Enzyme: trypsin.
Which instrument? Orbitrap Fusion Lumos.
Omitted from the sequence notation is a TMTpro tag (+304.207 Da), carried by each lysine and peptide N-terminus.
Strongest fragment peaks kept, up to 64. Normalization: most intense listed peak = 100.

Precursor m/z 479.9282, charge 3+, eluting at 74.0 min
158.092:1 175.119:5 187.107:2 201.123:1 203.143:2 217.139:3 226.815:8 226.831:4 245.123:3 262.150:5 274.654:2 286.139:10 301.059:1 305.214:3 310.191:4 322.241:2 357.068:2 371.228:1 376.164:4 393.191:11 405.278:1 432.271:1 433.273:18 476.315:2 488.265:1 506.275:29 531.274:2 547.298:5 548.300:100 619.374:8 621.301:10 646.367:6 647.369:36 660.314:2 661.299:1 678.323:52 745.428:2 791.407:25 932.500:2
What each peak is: 158.092 [y1-NH3], 175.119 [y1], 245.123 [y2-NH3], 262.150 [y2], 286.139 [internal LGD], 305.214 [intact tag], 376.164 [y3-NH3], 393.191 [y3], 405.278 [a1], 433.273 [b1], 488.265 [y4-H2O], 506.275 [y4], 531.274 [b2-NH3], 548.300 [b2], 619.374 [a3], 621.301 [y5], 647.369 [b3], 660.314 [y6-H2O], 661.299 [y6-NH3], 678.323 [y6], 791.407 [y7], 932.500 [b6]
First choice: QDVLGDLMSR
P(correct): 0.99
Theoretical neutral mass: 1436.7618 Da
Bonds covered: 9 of 9